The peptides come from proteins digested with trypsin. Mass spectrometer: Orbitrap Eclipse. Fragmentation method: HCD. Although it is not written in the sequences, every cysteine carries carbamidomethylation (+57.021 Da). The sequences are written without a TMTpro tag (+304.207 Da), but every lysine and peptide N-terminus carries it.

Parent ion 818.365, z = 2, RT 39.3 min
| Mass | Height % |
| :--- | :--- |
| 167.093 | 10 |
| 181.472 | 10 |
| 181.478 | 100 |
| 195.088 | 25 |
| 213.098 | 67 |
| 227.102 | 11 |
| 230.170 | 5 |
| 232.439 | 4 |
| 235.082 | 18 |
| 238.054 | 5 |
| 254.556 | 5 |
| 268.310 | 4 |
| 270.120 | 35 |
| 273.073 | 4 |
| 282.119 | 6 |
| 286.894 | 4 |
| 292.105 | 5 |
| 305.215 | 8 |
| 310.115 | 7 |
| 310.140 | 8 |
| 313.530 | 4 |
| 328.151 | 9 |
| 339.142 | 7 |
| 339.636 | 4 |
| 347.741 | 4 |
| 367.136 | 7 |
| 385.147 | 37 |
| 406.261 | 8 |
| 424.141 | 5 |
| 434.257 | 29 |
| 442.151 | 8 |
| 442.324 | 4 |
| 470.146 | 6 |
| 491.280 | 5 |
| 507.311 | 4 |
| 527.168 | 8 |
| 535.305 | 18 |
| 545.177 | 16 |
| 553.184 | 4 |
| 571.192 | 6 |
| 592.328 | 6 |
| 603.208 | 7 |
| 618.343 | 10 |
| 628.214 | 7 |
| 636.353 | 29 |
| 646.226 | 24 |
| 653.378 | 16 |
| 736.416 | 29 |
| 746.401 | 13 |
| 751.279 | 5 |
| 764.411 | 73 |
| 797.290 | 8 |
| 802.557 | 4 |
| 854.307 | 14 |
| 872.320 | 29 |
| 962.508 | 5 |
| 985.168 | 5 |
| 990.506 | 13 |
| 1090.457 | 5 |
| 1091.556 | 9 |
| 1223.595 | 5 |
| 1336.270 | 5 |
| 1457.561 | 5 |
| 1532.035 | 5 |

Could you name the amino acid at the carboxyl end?
Glycine, G.

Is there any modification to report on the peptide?
Modifications to report: none.

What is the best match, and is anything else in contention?
ETTQPETCDGHG
Match confidence: very high

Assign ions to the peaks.
y2 at 213.098 | y3 at 270.120 | y4 at 385.147 | y5 at 545.177 | y6 at 646.226 | y8 at 872.320 | b1 at 434.257 | b2 at 535.305 | b3 at 636.353 | b4 at 764.411 | b6 at 990.506 | b7 at 1091.556 | y2-H2O at 195.088 | y4-H2O at 367.136 | y5-H2O at 527.168 | y6-H2O at 628.214 | y8-H2O at 854.307 | b3-H2O at 618.343 | b4-H2O at 746.401 | a1 at 406.261 | a2 at 507.311 | a4 at 736.416 | a6 at 962.508 | internal-PE at 227.102 | internal-DGH at 310.115 | internal-PET-H2O at 310.140 | internal-PET at 328.151 | internal-CDGH at 470.146 | internal-PETCD at 603.208 | intact tag at 305.215

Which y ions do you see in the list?
y2, y3, y4, y5, y6 and y8.

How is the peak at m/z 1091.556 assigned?
Peak at m/z 1091.556, assigned b7: the first 7 residues (ETTQPET), charge 1+.

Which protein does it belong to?
Ankyrin-2 (Ank2, Q8C8R3, Mus musculus), residues 2725 to 2736.